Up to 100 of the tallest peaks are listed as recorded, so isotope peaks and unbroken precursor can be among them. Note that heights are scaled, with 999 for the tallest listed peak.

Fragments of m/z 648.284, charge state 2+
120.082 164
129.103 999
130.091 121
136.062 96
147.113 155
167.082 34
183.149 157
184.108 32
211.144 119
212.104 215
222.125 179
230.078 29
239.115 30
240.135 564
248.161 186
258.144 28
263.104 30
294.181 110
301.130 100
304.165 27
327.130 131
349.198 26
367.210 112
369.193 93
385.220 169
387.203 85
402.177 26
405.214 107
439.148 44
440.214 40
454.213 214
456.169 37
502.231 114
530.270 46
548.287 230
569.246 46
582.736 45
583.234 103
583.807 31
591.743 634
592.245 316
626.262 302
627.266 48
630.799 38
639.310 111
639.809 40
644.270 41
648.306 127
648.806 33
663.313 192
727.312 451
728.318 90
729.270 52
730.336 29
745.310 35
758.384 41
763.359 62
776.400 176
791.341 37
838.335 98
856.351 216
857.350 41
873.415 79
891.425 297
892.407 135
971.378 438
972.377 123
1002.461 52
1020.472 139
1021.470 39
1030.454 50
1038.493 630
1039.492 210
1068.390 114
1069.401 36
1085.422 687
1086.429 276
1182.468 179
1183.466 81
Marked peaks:
y1	147.113
y2	294.181
y3	454.213
y5	626.262
y7	856.351
y8	971.378
y9	1085.422
y10	1182.468
y10++	591.743
b2	211.144
b4	440.214
y1-H2O	129.103
y7-H2O	838.335
y9-NH3	1068.390
y10-H2O++	582.736
y10-NH3++	583.234
a2	183.149
PN-CO internal	184.108
PN internal	212.104
ND internal	230.078
PND internal	327.130
PNDE internal	456.169
imm. F	120.082
y10++ M+1	592.245
y5 M+1	627.266
y7 M+1	857.350
y8 M+1	972.377
y9-NH3 M+1	1069.401
y9 M+1	1086.429
y10 M+1	1183.466
Peptide candidates:
* LPNDETGDC(+57.02)FK (firm)
Share of listed intensity explained: 52%
Species: Brucella abortus
Stretches of unproven order: E5-T6, G7-D8
Further peaks fit a co-eluting peptide: EKFDLDYHTK, charge 2, m/z 648.32; its peaks: y2 248.161, b2 258.144, y3 385.220, b3 405.214, y4 548.287, y5 663.313, y7 891.425, y8 1038.493

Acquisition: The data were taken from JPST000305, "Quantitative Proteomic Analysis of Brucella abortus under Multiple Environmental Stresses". The sample was sourced from Brucella abortus. Recorded for this sample: strain: 104-M; material: cells. Digestion of the proteins employed trypsin. Run on Q Exactive.